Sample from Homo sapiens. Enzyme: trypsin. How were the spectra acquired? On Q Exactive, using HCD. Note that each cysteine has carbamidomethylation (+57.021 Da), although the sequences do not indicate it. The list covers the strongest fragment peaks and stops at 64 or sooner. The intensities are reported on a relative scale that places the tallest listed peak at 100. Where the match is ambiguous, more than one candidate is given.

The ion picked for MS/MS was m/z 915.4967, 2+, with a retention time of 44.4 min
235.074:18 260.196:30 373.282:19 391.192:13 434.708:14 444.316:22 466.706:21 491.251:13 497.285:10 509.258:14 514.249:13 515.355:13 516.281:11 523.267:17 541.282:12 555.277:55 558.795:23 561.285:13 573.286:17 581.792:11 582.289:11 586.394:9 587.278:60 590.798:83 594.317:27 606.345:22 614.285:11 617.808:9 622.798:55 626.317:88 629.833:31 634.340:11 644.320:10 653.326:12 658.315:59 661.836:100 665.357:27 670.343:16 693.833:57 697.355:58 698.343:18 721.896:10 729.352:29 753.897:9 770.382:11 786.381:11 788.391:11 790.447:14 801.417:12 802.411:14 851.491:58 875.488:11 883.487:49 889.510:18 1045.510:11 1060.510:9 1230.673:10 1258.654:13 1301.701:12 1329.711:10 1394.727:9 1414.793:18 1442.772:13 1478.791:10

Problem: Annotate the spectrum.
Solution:
y2 +LK: 260.196
y3 +L: 373.282
y4 +A: 444.316
y5 +A: 515.355
y6 +A: 586.394
b5: 561.285
b6 +H: 698.343
b8++ +M(ox)S: 466.706
b10++ +LQ: 587.278
b11++ +A: 622.798
b12++ +A: 658.315
b13++ +A: 693.833
b14++ +A: 729.352
b5-CH4SO: 497.285
b6-CH4SO: 634.340
b9-H2O++: 514.249
b11-NH3++: 614.285
a6: 670.343
precursor-CH4SO++: 883.487

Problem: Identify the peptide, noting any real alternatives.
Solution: RM(ox)SVAHM(ox)SLQAAAALLK, 99%

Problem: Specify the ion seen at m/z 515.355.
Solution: m/z 515.355 is identified as y5, representing the last 5 residues (AALLK), charge 1+.

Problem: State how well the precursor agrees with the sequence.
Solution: With a calculated m/z of 915.4899, the error comes to +7.5 ppm.

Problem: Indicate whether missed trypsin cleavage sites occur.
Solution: Yes, 1: after R1.

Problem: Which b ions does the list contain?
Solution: b5, b6, b8, b10, b11, b12, b13 and b14.